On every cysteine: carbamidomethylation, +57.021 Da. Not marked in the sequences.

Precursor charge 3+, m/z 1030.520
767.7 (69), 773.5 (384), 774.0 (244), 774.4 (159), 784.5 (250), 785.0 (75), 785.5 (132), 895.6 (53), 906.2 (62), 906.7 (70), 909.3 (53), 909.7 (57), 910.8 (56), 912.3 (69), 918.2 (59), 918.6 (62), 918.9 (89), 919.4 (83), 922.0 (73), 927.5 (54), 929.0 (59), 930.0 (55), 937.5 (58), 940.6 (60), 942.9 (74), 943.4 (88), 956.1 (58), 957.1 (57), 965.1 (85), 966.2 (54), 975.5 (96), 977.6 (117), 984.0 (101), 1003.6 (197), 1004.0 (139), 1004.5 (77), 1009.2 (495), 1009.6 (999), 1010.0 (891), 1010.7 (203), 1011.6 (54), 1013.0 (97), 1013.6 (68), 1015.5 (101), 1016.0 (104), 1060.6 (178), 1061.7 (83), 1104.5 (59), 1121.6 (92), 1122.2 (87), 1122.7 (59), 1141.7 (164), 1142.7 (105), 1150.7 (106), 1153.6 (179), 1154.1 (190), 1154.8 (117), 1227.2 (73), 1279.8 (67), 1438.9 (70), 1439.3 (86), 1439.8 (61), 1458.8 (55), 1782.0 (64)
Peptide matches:
1) GRPPTEPLPDGWIM[+15.9949]TFHNSGVPVYLHR: 0.90
PTMs: oxidation on M14
Share of listed intensity explained: 32%
Backbone bonds with an ion: 7 of 26
Source protein: Microprocessor complex subunit DGCR8 (DGCR8, Q8WYQ5)
Taxon: Homo sapiens
Residues whose order the peaks leave open: G1-R2, P3-L8, P9-D10, G11-F16, N18-S19, G20-V21, P22-R27
Peak labels: 773.5: b14-H2O^2+, 784.5: y6, 906.7: b16^2+, 940.6: y8, 1009.6: y9-H2O, 1016.0: y17^2+, 1060.6: b10, 1061.7: b10 13C, 1121.6: y19^2+, 1141.7: y10, 1142.7: y10 13C, 1153.6: b21^2+, 1438.9: y25^2+

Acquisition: Organism: Homo sapiens. Experimental condition: material: DGCR8 protein gel band; genotype: coilin knockdown; extract: in-gel tryptic digest. Protein cleavage by trypsin. Spectra from Orbitrap Fusion, fragmentation method CID. Fragments were measured at unit resolution, so match them within 0.5 m/z.